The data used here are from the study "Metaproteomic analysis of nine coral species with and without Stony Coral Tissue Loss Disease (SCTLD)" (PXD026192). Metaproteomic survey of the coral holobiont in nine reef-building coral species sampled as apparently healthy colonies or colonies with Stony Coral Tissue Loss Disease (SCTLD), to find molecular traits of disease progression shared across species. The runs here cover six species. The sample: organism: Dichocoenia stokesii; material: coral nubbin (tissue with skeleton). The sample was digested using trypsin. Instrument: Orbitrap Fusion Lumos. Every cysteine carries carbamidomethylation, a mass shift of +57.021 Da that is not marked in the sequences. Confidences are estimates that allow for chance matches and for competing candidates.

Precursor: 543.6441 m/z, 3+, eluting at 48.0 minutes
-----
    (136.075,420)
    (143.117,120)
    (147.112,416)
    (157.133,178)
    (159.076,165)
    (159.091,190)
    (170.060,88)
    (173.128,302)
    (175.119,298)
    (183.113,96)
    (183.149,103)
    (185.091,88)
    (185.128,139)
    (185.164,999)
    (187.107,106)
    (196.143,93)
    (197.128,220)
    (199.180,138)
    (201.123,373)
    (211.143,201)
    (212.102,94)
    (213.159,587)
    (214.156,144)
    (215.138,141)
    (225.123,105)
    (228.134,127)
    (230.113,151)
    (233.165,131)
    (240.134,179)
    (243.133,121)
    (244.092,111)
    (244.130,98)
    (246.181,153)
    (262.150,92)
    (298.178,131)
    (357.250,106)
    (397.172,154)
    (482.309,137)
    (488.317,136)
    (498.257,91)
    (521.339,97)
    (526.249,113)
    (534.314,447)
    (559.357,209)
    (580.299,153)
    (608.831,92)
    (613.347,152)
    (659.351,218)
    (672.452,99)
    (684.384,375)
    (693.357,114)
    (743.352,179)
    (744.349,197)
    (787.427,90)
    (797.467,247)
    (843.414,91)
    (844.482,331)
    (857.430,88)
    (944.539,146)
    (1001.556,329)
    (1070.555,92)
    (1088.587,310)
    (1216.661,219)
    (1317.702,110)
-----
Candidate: VLVTGASGFLAMHVVK [99%]
PTMs: none
Formula: C75H125N19O19S
Precursor mass error: -0.9 ppm
Explained intensity: 39%
Bonds covered: 13 of 15
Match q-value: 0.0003
Order not shown by the fragments: V1-L2, G5-A6
Marked peaks: 147.11 is y1+, 173.13 is y3++, 185.16 is a2+, 212.10 is internal-TGA-H2O, 213.16 is b2+, 230.11 is internal-TGA, 246.18 is y2+, 482.31 is y4+, 608.83 is y12++, 613.35 is y5+, 659.35 is y13++, 684.38 is y6+, 797.47 is y7+, 944.54 is y8+, 1001.56 is y9+, 1088.59 is y10+, 1317.70 is y13+